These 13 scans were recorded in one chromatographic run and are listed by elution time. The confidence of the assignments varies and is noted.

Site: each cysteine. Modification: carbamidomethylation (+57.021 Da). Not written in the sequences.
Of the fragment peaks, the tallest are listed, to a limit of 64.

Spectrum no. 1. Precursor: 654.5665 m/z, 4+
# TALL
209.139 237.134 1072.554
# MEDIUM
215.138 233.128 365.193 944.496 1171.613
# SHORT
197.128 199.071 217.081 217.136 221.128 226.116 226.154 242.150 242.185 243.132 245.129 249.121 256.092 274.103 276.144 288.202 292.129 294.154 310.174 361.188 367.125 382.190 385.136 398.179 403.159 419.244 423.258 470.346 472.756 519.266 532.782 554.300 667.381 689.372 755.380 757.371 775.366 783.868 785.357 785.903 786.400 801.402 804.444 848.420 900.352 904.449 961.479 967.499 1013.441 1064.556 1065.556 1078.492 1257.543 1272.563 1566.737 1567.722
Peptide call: IEGSEYQLKPMNCPYHIMIYK at M+1
Estimated confidence: very strong
Elemental formula: C118H180N28O33S3 | Calculated mass: 2613.2430 Da | Explained intensity: 19% | Species: Nitrospira moscoviensis
Peak identities: {"a2": 215.138, "b2": 243.132, "y2": 310.174, "y3": 423.258, "y8^2": 532.782, "y4": 554.300, "y5": 667.381, "y12-NH3^2": 775.366, "y12^2": 783.868, "y6": 804.444, "y14^2": 904.449, "y7": 967.499, "y8": 1064.556, "y8 M+1": 1065.556, "y12": 1566.737}

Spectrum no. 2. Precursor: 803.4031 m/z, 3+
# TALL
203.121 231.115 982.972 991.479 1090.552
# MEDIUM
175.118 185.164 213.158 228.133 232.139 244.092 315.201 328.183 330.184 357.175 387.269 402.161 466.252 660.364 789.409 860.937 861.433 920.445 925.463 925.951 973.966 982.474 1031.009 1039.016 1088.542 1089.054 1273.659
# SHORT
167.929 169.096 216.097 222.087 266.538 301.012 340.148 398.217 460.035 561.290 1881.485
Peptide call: VMVINEYQVNLGDESGRDLVR at M+2
Estimated confidence: strong
Elemental formula: C102H168N30O35S | Calculated mass: 2405.2009 Da | Explained intensity: 46% | Species: Nitrospira moscoviensis
Peak identities: {"y1": 175.118, "a2": 203.121, "b2": 231.115, "b3": 330.184, "INE internal": 357.175, "y3": 387.269, "y8^2": 466.252, "y15^2": 860.937, "y15^2 M+1": 861.433, "y16^2": 925.463, "y17-NH3^2": 973.966, "y17^2": 982.474, "y17^2 M+1": 982.972, "y18^2": 1039.016, "y19^2": 1088.542}

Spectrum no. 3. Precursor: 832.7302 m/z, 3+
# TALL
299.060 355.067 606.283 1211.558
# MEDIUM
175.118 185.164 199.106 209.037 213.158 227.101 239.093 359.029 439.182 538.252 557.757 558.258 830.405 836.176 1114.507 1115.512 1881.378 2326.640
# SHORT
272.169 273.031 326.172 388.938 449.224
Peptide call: IVFAMANPDPEVPPEIAMTHCR at M+1
Estimated confidence: weak
Peak identities: {"y1": 175.118, "a2": 185.164, "b2": 213.158, "PEV internal": 326.172, "PDPE internal": 439.182, "y9^2": 557.757, "y9^2 M+1": 558.258, "y10^2": 606.283, "y9": 1114.507, "y9 M+1": 1115.512, "y10": 1211.558}

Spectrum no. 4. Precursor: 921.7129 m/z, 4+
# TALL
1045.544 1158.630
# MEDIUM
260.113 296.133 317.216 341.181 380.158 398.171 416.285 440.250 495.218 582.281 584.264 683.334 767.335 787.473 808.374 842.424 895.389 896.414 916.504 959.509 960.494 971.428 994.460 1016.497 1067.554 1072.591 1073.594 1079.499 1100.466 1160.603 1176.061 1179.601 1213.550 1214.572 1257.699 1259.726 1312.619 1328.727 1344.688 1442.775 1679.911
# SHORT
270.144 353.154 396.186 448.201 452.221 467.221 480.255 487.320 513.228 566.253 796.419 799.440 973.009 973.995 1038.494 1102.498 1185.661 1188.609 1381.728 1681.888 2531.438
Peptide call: ASHGVDEAQVNTVQLTSHEAFAGFLLSCNRPVVK at M+2
Estimated confidence: moderate
Close rivals: ASHGVDEAQVN(+0.98)TVQLTSHEAFAGFLLSCNRPVVK at M+1 (very weak)
The extra dalton could be deamidation or an isotope peak.
Species: Nitrospira moscoviensis
Peak identities under the best match: {"b3": 296.133, "b4": 353.154, "b9^2": 448.201, "b5": 452.221, "y8^2": 480.255, "b8": 767.335, "b9": 895.389, "y8": 959.509, "y17^2": 973.009, "b10": 994.460, "y9": 1072.591, "y9 M+1": 1073.594, "y10": 1185.661, "y24^2": 1344.688, "y13-H2O": 1442.775}

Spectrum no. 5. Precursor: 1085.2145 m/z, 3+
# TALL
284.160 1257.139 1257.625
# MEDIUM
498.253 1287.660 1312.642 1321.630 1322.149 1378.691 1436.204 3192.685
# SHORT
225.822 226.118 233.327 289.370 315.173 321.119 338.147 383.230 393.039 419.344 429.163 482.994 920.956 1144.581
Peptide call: SPVVDIEPQ(+0.98)FLSTPASPAEPSSNLTDIERR
Estimated confidence: very weak
Close rivals: SPVVDIEPQFLSTPASPAEPSSN(+0.98)LTDIERR (very weak); SPVVDIEPQFLSTPASPAEPSSNLTDIERR at M+1 (very weak)
The extra dalton could be deamidation or an isotope peak.
Peak identities under the best match: {"b3": 284.160, "b4": 383.230, "b5": 498.253, "y21^2": 1144.581, "y23^2": 1257.625, "y11": 1287.660, "y24^2": 1322.149, "y25^2": 1378.691, "y26^2": 1436.204}

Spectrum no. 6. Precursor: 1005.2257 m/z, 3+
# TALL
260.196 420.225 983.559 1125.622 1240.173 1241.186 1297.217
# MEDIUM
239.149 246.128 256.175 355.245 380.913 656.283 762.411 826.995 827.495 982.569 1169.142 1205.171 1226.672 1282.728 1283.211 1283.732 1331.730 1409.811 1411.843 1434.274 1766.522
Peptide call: VRVPIGVIGIIYESRPNVTADSAALCLK at M+2
Estimated confidence: strong
Elemental formula: C134H227N37O39S | Calculated mass: 3010.6638 Da | Explained intensity: 41% | Species: Nitrospira moscoviensis
Peak identities: {"b2-NH3": 239.149, "b2": 256.175, "y2": 260.196, "b3": 355.245, "y3": 420.225, "y7": 762.411, "b15^2": 826.995, "b15^2 M+1": 827.495, "b21^2": 1125.622, "b22^2": 1169.142, "b24^2": 1240.173}

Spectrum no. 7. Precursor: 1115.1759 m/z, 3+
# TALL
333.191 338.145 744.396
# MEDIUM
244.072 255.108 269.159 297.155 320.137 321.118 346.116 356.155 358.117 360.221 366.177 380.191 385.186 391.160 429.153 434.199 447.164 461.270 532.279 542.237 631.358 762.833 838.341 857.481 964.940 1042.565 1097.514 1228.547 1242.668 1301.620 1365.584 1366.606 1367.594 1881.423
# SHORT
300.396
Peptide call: FKGQMMGGMGGEAGMASAAEAMAQGQLPWTAAAK at M+1
Estimated confidence: weak
Peak identities: {"b3": 333.191, "y4": 360.221, "PWT internal": 385.186, "y5": 461.270, "y7": 744.396, "y8": 857.481, "y10": 1042.565, "y29-NH3^2": 1367.594}

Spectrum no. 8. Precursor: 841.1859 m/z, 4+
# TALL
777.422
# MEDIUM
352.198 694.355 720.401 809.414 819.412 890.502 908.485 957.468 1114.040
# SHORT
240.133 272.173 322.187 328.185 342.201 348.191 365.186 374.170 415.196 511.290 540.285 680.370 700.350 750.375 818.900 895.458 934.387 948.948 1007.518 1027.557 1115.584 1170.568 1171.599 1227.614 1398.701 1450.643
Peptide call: TLHSAGIEVILDVVYNHTAEGNHLGPTLSFR at M+1
Estimated confidence: very strong
Elemental formula: C150H234N42O46 | Calculated mass: 3359.7262 Da | Explained intensity: 73% | Species: Nitrospira moscoviensis
Peak identities: {"y2": 322.187, "LDV internal": 328.185, "IEV internal": 342.201, "LSF internal": 348.191, "b3": 352.198, "b10^2": 511.290, "b7": 680.370, "y6": 720.401, "y14^2": 750.375, "y7": 777.422, "b8": 809.414, "y15^2": 818.900, "y8": 890.502, "b9": 908.485, "y17-NH3^2": 948.948, "y17^2": 957.468, "y9": 1027.557, "y20^2": 1114.040, "y21^2": 1170.568, "b23-NH3^2": 1227.614, "y13": 1398.701}

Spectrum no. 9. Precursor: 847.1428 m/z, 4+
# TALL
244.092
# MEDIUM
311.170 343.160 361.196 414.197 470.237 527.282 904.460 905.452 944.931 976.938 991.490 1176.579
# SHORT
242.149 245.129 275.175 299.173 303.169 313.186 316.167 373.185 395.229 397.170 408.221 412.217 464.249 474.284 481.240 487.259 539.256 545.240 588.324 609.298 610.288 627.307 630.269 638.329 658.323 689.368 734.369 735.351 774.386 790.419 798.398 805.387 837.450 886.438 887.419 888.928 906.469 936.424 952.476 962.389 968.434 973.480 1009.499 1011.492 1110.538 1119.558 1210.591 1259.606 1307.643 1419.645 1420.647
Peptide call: DQVAIMFPVNTSGAPPFQCM(+15.99)GQSGGTTNIWR at M+2
Estimated confidence: strong
Close rivals: DQVAIMFPVN(+0.98)TSGAPPFQCM(+15.99)GQSGGTTNIWR at M+1 (very weak)
The extra dalton could be deamidation or an isotope peak.
Elemental formula: C146H223N41O46S3 | Calculated mass: 3382.5533 Da | Explained intensity: 67% | Species: Nitrospira moscoviensis
Peak identities under the best match: {"b2": 244.092, "IM internal": 245.129, "QVA internal": 299.173, "PVN internal": 311.170, "AIM internal": 316.167, "b3": 343.160, "y2": 361.196, "PFQ internal": 373.185, "b4-NH3": 397.170, "PVNT internal": 412.217, "b4": 414.197, "PPFQ internal": 470.237, "y3": 474.284, "b5": 527.282, "y4": 588.324, "PPFQC internal": 630.269, "b6": 658.323, "y5": 689.368, "y6": 790.419, "b7": 805.387, "y8-H2O": 886.438, "y8": 904.460, "y17-NH3^2": 968.434, "y9-H2O": 973.480, "y17^2": 976.938, "y9": 991.490, "y10": 1119.558, "y11": 1176.579, "y12-CH4SO": 1259.606, "y13-CH4SO": 1419.645, "y26-NH3^2": 1420.647}

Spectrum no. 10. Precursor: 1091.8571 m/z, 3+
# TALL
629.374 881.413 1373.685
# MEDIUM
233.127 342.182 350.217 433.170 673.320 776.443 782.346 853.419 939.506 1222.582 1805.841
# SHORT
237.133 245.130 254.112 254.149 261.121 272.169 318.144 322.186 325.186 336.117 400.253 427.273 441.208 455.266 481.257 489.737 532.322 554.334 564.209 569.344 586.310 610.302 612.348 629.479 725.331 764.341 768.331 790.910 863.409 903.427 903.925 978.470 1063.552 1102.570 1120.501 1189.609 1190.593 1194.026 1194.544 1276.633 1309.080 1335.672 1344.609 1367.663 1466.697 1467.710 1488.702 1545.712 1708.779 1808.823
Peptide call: VHIMEDGVPIMLMPYGDPSSYYFPPIFR at M+2
Estimated confidence: very strong
Elemental formula: C154H223N33O40S3 | Calculated mass: 3270.5592 Da | Explained intensity: 83% | Species: Nitrospira moscoviensis
Peak identities: {"PY-CO internal": 233.127, "b2": 237.133, "IM internal": 245.130, "GVP internal": 254.149, "PY internal": 261.121, "PYG internal": 318.144, "y2": 322.186, "YGD internal": 336.117, "PIM internal": 342.182, "b3": 350.217, "PYGD internal": 433.170, "b8^2": 441.208, "PIML internal": 455.266, "b4": 481.257, "b9^2": 489.737, "y4": 532.322, "PIMLM internal": 586.310, "b5": 610.302, "y5-NH3": 612.348, "y5": 629.374, "b6": 725.331, "b7-H2O": 764.341, "y6": 776.443, "b7": 782.346, "a8": 853.419, "b8-H2O": 863.409, "b8": 881.413, "y15^2": 903.427, "y15^2 M+1": 903.925, "y7": 939.506, "b9": 978.470, "y8": 1102.570, "y9": 1189.609, "b11": 1222.582, "y10": 1276.633, "b12": 1335.672, "y11": 1373.685, "y12": 1488.702, "y14": 1708.779, "y15": 1805.841}

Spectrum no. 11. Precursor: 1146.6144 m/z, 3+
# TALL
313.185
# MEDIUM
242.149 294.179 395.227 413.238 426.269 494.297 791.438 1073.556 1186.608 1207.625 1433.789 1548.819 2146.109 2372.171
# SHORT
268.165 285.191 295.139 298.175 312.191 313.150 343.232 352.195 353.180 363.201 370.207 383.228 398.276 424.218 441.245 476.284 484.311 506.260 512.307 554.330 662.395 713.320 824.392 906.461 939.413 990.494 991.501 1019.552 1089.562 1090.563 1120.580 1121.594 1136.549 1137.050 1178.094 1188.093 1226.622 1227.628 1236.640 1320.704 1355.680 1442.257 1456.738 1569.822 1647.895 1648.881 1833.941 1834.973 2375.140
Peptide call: ALQLQPTLTVPEPNTWVDLISTLDEYRPVK at M+1
Estimated confidence: very strong
Elemental formula: C157H250N38O48 | Calculated mass: 3435.8290 Da | Explained intensity: 68% | Species: Nitrospira moscoviensis
Peak identities: {"LQ internal": 242.149, "a3": 285.191, "PTL-H2O internal": 294.179, "PNT-H2O internal": 295.139, "TVP internal": 298.175, "PTL internal": 312.191, "PNT internal": 313.150, "b3": 313.185, "y3": 343.232, "QLQ internal": 370.207, "a4": 398.276, "PTLT internal": 413.238, "b4": 426.269, "PTLTV internal": 512.307, "b5": 554.330, "y5": 662.395, "PNTWVD internal": 713.320, "y6": 791.438, "y7": 906.461, "y8": 1019.552, "y18^2": 1073.556, "y9": 1120.580, "y20-NH3^2": 1178.094, "y20^2": 1186.608, "y10": 1207.625, "y21-NH3^2": 1227.628, "y11": 1320.704, "y12": 1433.789, "y25^2": 1442.257, "y13": 1548.819, "y14": 1647.895, "y15": 1833.941, "y18": 2146.109, "y20": 2372.171}

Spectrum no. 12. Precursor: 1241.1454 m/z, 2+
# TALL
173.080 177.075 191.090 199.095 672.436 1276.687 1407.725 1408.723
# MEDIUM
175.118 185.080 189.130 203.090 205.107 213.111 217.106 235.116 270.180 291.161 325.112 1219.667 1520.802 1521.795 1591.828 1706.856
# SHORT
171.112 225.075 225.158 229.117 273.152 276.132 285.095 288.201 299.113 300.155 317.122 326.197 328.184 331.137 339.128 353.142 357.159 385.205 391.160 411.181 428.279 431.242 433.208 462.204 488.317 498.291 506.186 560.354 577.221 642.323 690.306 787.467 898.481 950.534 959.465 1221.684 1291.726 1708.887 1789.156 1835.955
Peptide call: LGVIDFQDALMGPATYDLASLLR at M+2
Estimated confidence: very strong
Elemental formula: C112H179N27O34S | Calculated mass: 2478.2828 Da | Explained intensity: 46% | Species: Nitrospira moscoviensis
Peak identities: {"b2": 171.112, "y1": 175.118, "b3": 270.180, "y2": 288.201, "DAL internal": 300.155, "VID internal": 328.184, "MGPA internal": 357.159, "GVID internal": 385.205, "DFQ internal": 391.160, "PATY internal": 433.208, "y4": 488.317, "b5": 498.291, "DFQD internal": 506.186, "y6": 672.436, "y7": 787.467, "y8": 950.534, "b9": 959.465, "y11": 1219.667, "y12": 1276.687, "y13": 1407.725, "y13 M+1": 1408.723, "y14": 1520.802, "y14 M+1": 1521.795, "y15": 1591.828, "y16": 1706.856}

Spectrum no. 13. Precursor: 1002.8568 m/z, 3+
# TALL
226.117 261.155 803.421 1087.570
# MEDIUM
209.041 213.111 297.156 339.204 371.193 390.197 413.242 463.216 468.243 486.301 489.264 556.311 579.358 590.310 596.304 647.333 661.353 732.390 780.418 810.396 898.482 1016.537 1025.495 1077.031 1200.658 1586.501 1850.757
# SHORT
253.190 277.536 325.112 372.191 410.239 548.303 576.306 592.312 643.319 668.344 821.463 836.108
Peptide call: ALYDLAYNTIAPQIEQIANVAAATVEGGK at M+2
Estimated confidence: very strong
Elemental formula: C134H214N34O44 | Calculated mass: 3003.5553 Da | Explained intensity: 75% | Species: Nitrospira moscoviensis
Peak identities: {"PQ internal": 226.117, "y3": 261.155, "APQ internal": 297.156, "PQI internal": 339.204, "QIE internal": 371.193, "y4-H2O": 372.191, "y4": 390.197, "IAPQ internal": 410.239, "b4": 463.216, "PQIE internal": 468.243, "y5": 489.264, "a5": 548.303, "b5": 576.306, "y6": 590.310, "y13-NH3^2": 592.312, "PQIEQ internal": 596.304, "b6": 647.333, "y7": 661.353, "y8": 732.390, "y9": 803.421, "b7": 810.396, "y18^2": 898.482, "y11": 1016.537, "b9": 1025.495, "y12": 1087.570, "y13": 1200.658}

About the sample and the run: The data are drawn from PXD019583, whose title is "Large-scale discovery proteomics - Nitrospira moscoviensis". Sample species: Nitrospira moscoviensis. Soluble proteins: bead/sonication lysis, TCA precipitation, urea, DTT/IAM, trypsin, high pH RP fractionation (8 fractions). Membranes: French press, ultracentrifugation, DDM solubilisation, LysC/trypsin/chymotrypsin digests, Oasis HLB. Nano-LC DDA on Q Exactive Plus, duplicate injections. Sample conditions: run type: fraction series; strain: M-1; genome: NZ_CP011801.1; material: cells; medium: NOB mineral salts medium with nitrite; setting: membrane bioreactor, steady state; extract: soluble protein fraction, high pH reversed-phase fractionated; fraction: high pH fraction 8. Cleaved with trypsin.